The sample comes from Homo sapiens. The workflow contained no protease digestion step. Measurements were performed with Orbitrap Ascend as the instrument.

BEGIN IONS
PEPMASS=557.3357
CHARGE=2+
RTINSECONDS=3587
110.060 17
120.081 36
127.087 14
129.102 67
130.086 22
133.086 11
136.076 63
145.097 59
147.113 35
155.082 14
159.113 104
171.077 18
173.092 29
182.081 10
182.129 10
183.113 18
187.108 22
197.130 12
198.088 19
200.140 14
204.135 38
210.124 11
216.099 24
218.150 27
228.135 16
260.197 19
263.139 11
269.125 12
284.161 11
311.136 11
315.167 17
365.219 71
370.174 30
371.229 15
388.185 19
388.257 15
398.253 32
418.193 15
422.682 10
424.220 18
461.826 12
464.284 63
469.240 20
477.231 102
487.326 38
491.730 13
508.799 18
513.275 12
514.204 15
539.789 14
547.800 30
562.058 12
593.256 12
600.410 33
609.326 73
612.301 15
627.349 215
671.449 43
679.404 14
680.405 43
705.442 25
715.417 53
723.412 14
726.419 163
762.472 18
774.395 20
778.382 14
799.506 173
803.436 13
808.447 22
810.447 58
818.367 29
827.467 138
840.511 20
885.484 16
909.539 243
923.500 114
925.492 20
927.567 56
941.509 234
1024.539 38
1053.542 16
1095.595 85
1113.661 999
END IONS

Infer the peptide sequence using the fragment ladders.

A neutral mass of 1112.657 Da follows from the precursor at m/z 557.3357 with charge 2+.

y ladder as read from the C-terminus, with water plus a proton (19.018) as the base:
y1 147.113: +128.095 = K
y2 260.197: +113.084 = L/I
y3 388.257: +128.060 = Q
y4 487.326: +99.069 = V
y5 600.410: +113.084 = L/I
y6 671.449: +71.039 = A
y? 799.506: +128.057 = a gap (could be Q, or A + G, in either order)
y? 927.567: +128.061 = Q
Remaining mass between the last y ion and MH+: 186.10 = a gap (could be W, or S + V, in either order)

b ladder from the N-terminus, baseline proton = 1.007:
b2 187.108: +186.101 = a gap (could be S + V, in either order)
b3 315.167: +128.059 = Q
b? 627.349: +312.182 = unidentified residues
b? 726.419: +99.070 = V
From the last b ion to the whole peptide (MH+, less water): 369.23 = unidentified residues

Putting the steps together: [186.101]Q[128.057]ALVQLK. This is not a full sequence. Read L as L or I.

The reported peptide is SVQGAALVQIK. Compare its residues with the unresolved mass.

186.101: SV, 186.100 by calculation
128.057: GA, 128.059 by calculation
The whole peptide comes to 1112.655 Da, against 1112.657 measured.

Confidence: 0.99
Identified fragments:
y1	147.113
y2	260.197
y3	388.257
y4	487.326
y5	600.410
y6	671.449
y8	799.506
y9	927.567
y9++	464.284
b2	187.108
b3	315.167
b7	627.349
b8	726.419
y1-H2O	129.102
y1-NH3	130.086
y3-NH3	371.229
a2	159.113
prec	1113.661
Probably mixed in: ATNTVYVFAK, 2+, precursor 557.30. Ions: b2 173.092, y2 218.150, y3 365.219, b4 388.185, y7 827.467, y8 941.509